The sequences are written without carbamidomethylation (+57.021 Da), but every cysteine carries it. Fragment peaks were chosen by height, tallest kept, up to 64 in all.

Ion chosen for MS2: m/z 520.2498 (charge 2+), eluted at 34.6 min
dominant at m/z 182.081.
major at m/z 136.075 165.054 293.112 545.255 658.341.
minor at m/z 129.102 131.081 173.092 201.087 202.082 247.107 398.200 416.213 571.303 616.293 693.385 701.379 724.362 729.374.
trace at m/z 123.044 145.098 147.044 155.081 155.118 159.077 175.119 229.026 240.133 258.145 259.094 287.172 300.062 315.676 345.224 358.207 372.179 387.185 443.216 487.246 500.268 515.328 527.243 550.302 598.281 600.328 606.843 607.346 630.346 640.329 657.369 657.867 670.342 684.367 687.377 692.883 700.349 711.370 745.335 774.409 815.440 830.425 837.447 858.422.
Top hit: SAKEEIAEY, 99%
Mods: none; Elemental formula: C45H70N10O18; Error: -1.8 ppm; Explained intensity: 59%; Source protein: Neurofilament medium polypeptide (NEFM, P07197); Specificity: one end was not made by the enzyme; Order not fixed by the main ion series: S1-A2
Fragment matches:
182.081: y1
136.075: imm(Y)
293.112: y2-18
545.255: b5
658.341: b6
729.374: b7
201.087: internal-AE
173.092: internal-AE-28
131.081: a2
701.379: a7
416.213: b4
398.200: b4-18
858.422: b8
630.346: a6
711.370: b7-18
640.329: b6-18
527.243: b5-18
259.094: internal-EE
287.172: b3
500.268: internal-KEEI
443.216: internal-EEIA
372.179: internal-EEI
830.425: a8
159.077: b2
258.145: internal-KE
240.133: internal-KE-18
387.185: internal-KEE

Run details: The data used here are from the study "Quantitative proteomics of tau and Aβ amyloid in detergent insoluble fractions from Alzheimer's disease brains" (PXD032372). Sampled organism(s): Homo sapiens. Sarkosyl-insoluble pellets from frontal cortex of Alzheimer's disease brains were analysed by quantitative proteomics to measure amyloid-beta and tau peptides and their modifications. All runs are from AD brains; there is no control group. Sample conditions: material: frontal cortex; clinical group: Alzheimer's disease. Proteins were proteolysed with trypsin. Setup: Orbitrap Eclipse, HCD.